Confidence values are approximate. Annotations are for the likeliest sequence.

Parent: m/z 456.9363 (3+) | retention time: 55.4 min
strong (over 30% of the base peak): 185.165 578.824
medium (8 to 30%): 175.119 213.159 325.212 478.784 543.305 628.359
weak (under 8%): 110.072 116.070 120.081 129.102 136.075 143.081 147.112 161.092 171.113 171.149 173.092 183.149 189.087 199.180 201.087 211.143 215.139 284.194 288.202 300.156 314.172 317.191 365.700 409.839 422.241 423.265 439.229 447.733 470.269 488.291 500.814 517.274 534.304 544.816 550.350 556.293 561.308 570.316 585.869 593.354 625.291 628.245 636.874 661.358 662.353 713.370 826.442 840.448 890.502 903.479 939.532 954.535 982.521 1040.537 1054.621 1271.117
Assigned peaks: 578.824 [y11++] | 185.165 [a2] | 628.359 [y12++] | 175.119 [y1] | 478.784 [y9++] | 213.159 [b2] | 543.305 [y10++] | 713.370 [y7-NH3] | 201.087 [internal AE] | 422.241 [y8++] | 314.172 [internal AEL] | 826.442 [y8-NH3] | 317.191 [y3] | 365.700 [y7++] | 517.274 [y5] | 939.532 [y9-NH3] | 173.092 [internal AE-CO] | 171.113 [internal VA] | 570.316 [y11-NH3++] | 470.269 [y9-NH3++] | 534.304 [y10-H2O++] | 284.194 [b3] | 300.156 [internal VAE] | 143.081 [internal AA]
Candidates:
  LVAELLGRAEAAR (confidence 99%)
Elemental formula: C59H105N19O18
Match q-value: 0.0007
Stretches of unproven order: G7-R8, A9-E10

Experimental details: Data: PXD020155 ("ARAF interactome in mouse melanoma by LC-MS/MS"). Sample: Mus musculus. The sample: strain: NRAS-mutated mouse melanoma cells; material: cultured melanoma cells; medium: HAM F-12 with 10% fetal bovine serum; extract: anti-ARAF immunoprecipitation, on-bead tryptic digest. Digestion protease: trypsin. Peptides were fragmented with HCD and the spectra were recorded on Q Exactive HF-X.